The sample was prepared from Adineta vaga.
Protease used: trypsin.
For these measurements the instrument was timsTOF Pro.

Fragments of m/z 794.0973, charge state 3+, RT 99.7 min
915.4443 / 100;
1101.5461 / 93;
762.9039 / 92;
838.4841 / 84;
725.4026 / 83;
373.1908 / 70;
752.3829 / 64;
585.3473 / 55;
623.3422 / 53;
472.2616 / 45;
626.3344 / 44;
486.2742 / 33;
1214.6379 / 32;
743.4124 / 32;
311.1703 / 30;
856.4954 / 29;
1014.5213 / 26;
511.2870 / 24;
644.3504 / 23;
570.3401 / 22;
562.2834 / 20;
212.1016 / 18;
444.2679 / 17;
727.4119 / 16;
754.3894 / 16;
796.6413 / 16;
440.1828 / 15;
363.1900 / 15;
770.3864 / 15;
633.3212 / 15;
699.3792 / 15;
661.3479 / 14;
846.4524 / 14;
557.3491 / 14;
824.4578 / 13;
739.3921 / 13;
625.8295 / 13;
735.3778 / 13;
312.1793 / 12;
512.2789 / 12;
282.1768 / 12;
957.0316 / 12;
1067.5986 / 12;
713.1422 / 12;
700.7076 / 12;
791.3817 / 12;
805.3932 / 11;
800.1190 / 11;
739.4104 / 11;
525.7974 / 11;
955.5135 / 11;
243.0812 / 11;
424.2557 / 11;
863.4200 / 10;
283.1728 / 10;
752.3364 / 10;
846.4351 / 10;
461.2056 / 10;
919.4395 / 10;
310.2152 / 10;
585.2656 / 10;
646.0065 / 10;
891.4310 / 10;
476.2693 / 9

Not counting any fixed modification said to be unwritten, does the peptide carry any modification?
Yes. Present: carbamidomethylation on C2.

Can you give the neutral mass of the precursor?
2379.270 Da, obtained as 3 × (m/z − 1.00728).

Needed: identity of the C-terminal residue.
The residue is lysine (K).

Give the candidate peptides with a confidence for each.
- VC(+57.02)LVIGTIPNVLSVYEFLSEK, 99%

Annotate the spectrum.
363.1900 [y3] | 476.2693 [y4] | 623.3422 [y5] | 312.1793 [y5^2] | 752.3829 [y6] | 915.4443 [y7] | 1014.5213 [y8] | 1101.5461 [y9] | 1214.6379 [y10] | 762.9039 [y13^2] | 373.1908 [b3] | 472.2616 [b4] | 585.3473 [b5] | 743.4124 [b7] | 856.4954 [b8] | 1067.5986 [b10] | 754.3894 [y13-NH3^2] | 725.4026 [b7-H2O] | 838.4841 [b8-H2O] | 444.2679 [a4] | 557.3491 [a5] | 212.1016 [internal PN] | 311.1703 [internal PNV] | 424.2557 [internal IPNV] | 440.1828 [internal YEF] | 486.2742 [internal C(+57.02)LVI] | 511.2870 [internal PNVLS]

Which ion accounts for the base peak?
mz=915.4443; ion=y7; description=the last 7 residues (YEFLSEK), charge 1+